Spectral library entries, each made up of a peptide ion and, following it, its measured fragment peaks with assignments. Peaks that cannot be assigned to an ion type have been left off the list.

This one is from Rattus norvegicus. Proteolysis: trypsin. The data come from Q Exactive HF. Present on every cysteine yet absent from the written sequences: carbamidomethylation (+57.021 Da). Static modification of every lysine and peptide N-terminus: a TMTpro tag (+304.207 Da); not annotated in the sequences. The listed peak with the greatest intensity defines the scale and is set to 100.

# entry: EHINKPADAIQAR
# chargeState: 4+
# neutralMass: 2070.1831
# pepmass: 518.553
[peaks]
[110.07:42] "immonium H"
[141.10:5] "int PA-CO"
[158.09:2] "y1-NH3"
[169.10:2] "int PA"
[175.12:8] "y1"
[228.13:2] "int IN"
[229.13:1] "y2-NH3"
[246.16:3] "y2"
[284.12:5] "int PAD"
[305.21:27] "cleaved tag"
[313.19:1] "int AIQ"
[355.16:6] "int PADA"
[357.19:2] "y3-NH3"
[374.21:4] "y3"
[406.26:4] "a1"
[434.26:50] "b1"
[468.25:2] "int PADAI"
[487.30:5] "y4"
[543.32:26] "a2"
[547.35:9] "int NK"
[553.31:3] "b2-H2O"
[558.34:30] "y5"
[571.32:100] "b2"
[596.31:1] "int PADAIQ"
[656.41:4] "a3"
[660.44:2] "int INK"
[673.36:22] "y6"
[684.40:12] "b3"
[716.43:2] "int KPAD"
[744.40:24] "y7"
[770.45:4] "a4"
[798.44:28] "b4"
[823.44:1] "y8-H2O"
[824.43:3] "y8-NH3"
[841.45:90] "y8"
[1202.75:11] "a5"
[1212.73:2] "b5-H2O"
[1230.74:24] "b5"
[1273.76:15] "y9"
[1327.80:2] "b6"
[1370.77:3] "y10-NH3"
[1387.80:31] "y10"
[1496.84:2] "b8-NH3"
[1500.88:6] "y11"
[1513.86:5] "b8"
[1584.90:3] "b9"
[2071.19:4] "precursor"
$$$$
Est. probability: 0.99